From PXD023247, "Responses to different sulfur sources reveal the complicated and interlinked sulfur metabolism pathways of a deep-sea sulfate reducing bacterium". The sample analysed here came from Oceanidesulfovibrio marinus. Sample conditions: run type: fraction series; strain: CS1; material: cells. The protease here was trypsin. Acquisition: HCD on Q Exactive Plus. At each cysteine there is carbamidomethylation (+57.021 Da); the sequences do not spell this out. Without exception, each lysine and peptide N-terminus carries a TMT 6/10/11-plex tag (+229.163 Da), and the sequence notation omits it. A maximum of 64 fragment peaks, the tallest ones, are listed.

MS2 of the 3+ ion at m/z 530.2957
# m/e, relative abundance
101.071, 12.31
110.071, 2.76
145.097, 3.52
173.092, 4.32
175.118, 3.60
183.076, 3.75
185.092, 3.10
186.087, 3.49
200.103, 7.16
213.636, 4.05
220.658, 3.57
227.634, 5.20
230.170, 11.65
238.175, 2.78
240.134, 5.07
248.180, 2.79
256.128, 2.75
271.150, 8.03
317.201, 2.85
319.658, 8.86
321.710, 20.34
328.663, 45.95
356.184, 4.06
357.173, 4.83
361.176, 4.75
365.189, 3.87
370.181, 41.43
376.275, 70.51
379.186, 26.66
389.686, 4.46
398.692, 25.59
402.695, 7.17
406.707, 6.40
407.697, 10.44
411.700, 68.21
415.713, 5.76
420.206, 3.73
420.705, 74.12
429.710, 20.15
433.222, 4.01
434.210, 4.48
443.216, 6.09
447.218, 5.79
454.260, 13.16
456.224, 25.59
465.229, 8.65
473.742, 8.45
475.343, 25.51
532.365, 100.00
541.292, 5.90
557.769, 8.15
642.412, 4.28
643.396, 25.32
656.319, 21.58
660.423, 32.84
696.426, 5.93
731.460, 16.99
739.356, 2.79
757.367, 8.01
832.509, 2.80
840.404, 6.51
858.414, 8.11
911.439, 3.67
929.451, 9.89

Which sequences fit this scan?
#1 SHSDTTAQGVK, firm

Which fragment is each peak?
101.071 -> immonium Q; 110.071 -> immonium H; 145.097 -> internal-TA-CO; 173.092 -> internal-TA; 186.087 -> internal-QG; 200.103 -> internal-AQ; 227.634 -> b2(2+); 230.170 -> whole tag; 238.175 -> y2(2+); 271.150 -> b3(2+); 317.201 -> b1; 319.658 -> b4-H2O(2+); 328.663 -> b4(2+); 370.181 -> b5-H2O(2+); 376.275 -> y1; 379.186 -> b5(2+); 420.705 -> b6-H2O(2+); 429.710 -> b6(2+); 454.260 -> b2; 456.224 -> b7-H2O(2+); 465.229 -> b7(2+); 475.343 -> y2; 532.365 -> y3; 541.292 -> b3; 557.769 -> b9(2+); 642.412 -> y4-H2O; 643.396 -> y4-NH3; 656.319 -> b4; 660.423 -> y4; 731.460 -> y5; 739.356 -> b5-H2O; 757.367 -> b5; 832.509 -> y6; 840.404 -> b6-H2O; 858.414 -> b6; 911.439 -> b7-H2O; 929.451 -> b7